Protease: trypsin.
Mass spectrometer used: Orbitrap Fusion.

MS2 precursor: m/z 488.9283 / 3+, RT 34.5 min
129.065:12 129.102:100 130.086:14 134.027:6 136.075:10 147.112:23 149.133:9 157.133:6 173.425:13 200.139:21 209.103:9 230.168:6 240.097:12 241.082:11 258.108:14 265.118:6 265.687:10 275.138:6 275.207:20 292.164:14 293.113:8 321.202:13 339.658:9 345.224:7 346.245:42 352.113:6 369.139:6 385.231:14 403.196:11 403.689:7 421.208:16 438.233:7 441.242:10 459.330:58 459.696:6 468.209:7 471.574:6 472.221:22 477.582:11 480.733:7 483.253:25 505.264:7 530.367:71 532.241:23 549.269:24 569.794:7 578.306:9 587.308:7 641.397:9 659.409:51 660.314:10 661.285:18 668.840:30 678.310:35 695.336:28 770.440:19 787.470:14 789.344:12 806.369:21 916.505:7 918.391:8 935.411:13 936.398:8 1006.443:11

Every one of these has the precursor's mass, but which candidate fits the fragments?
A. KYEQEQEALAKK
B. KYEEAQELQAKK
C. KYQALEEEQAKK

Final answer: A, KYEQEQEALAKK.

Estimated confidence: 0.99
Labelled peaks: 129.102 = y1-H2O, 130.086 = y1-NH3, 136.075 = imm(Y), 147.112 = y1, 200.139 = int AK, 230.168 = y4++, 240.097 = int EQ-H2O, 258.108 = int EQ, 265.118 = int YE-CO, 265.687 = y5++, 275.138 = b4++, 275.207 = y2, 292.164 = b2, 293.113 = int YE, 321.202 = y6-H2O++, 339.658 = b5++, 346.245 = y3, 385.231 = y7-H2O++, 403.196 = b3-H2O, 403.689 = b6++, 421.208 = b3, 459.330 = y4, 459.696 = b7-NH3++, 468.209 = b7++, 483.253 = precursor-NH3+++, 530.367 = y5, 532.241 = b4-NH3, 549.269 = b4, 578.306 = y10-H2O++, 587.308 = y10++, 641.397 = y6-H2O, 659.409 = y6, 661.285 = b5-NH3, 668.840 = y11++, 678.310 = b5, 770.440 = y7-NH3, 787.470 = y7, 789.344 = b6-NH3, 806.369 = b6, 916.505 = y8, 918.391 = b7-NH3, 935.411 = b7, 1006.443 = b8